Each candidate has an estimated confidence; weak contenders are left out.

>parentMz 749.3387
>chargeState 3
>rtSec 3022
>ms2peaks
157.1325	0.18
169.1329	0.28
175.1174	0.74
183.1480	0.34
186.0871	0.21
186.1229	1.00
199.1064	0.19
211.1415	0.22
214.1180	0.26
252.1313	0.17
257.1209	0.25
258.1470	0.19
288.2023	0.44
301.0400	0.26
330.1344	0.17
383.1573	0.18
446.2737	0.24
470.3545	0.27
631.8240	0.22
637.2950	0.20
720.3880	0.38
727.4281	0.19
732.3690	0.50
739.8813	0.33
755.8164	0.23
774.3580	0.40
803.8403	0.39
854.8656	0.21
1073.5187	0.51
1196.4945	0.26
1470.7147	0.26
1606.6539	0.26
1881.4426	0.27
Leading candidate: NVDPLTPNAQFC(cam)DHGNQYR (90%)
Mods: carbamidomethylation on C12
Molecular formula: C95H140N30O32S
Error: -1.2 ppm
Backbone bonds with an ion: 6 of 18
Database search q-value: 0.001
Protein: Peptide methionine sulfoxide reductase MsrA (msrA, A0A0K2GK10)
Precursor neutral mass: 2244.994 Da
Order not fixed by the main ion series: N1-V2, D3-T6, P7-Q10, F11-D13, G15-Y18
Peak identities:
175.1174,y1
186.1229,a2
214.1180,b2
637.2950,y5
774.3580,y6
803.8403,y13^2+
1196.4945,y9
1606.6539,y13

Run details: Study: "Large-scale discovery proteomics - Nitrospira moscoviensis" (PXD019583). Species of origin: Nitrospira moscoviensis. Experimental condition: run type: fraction series; strain: M-1; genome: NZ_CP011801.1; material: cells; medium: NOB mineral salts medium with nitrite; setting: membrane bioreactor, steady state; extract: soluble protein fraction, high pH reversed-phase fractionated; fraction: high pH fraction 3. The digest was prepared with trypsin. The mass spectrometer used for acquisition was Q Exactive.